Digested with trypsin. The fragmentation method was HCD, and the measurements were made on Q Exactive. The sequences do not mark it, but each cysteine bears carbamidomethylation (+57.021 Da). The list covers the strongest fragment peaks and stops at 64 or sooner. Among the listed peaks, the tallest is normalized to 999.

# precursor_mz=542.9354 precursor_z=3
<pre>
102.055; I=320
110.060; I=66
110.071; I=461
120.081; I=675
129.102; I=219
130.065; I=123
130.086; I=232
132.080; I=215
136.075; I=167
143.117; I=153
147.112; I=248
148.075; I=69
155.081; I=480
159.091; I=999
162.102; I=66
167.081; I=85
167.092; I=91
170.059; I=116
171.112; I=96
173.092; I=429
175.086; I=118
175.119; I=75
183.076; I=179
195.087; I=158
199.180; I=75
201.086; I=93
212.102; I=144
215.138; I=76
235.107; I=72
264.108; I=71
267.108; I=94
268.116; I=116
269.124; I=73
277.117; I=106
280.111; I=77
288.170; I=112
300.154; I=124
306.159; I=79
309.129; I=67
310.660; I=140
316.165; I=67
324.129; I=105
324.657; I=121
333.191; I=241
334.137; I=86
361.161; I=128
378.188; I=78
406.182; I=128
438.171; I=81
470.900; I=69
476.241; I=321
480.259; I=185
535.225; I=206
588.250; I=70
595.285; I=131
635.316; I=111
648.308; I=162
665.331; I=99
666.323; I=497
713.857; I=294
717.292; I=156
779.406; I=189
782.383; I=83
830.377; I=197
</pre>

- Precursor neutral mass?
  The value is 1625.784 Da, the product of (m/z − 1.00728) and 3.

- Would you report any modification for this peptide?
  None to report.

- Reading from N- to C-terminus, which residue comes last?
  Lysine (K).

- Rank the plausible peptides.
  {"EAPNGHELIADFWK": "firm"}

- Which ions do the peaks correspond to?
  102.06 -> a(1); 110.07 -> H immonium; 120.08 -> F immonium; 129.10 -> y(1)-H2O; 130.09 -> y(1)-NH3; 147.11 -> y(1); 159.09 -> W immonium; 167.09 -> int(GH-CO); 173.09 -> a(2); 183.08 -> b(2)-H2O; 195.09 -> int(GH); 201.09 -> b(2); 212.10 -> int(PN); 267.11 -> int(HE); 269.12 -> int(PNG); 300.15 -> int(IAD); 309.13 -> int(NGH); 316.17 -> y(2)-NH3; 324.13 -> int(GHE); 324.66 -> y(5)-H2O^2; 333.19 -> y(2); 334.14 -> int(ADF); 406.18 -> int(PNGH); 438.17 -> int(NGHE); 476.24 -> y(12)^3; 480.26 -> y(3); 535.23 -> int(PNGHE); 588.25 -> b(6)-H2O; 595.29 -> y(4); 648.31 -> y(5)-H2O; 665.33 -> y(11)^2; 666.32 -> y(5); 713.86 -> y(12)^2; 717.29 -> b(7)-H2O; 779.41 -> y(6); 830.38 -> b(8)-H2O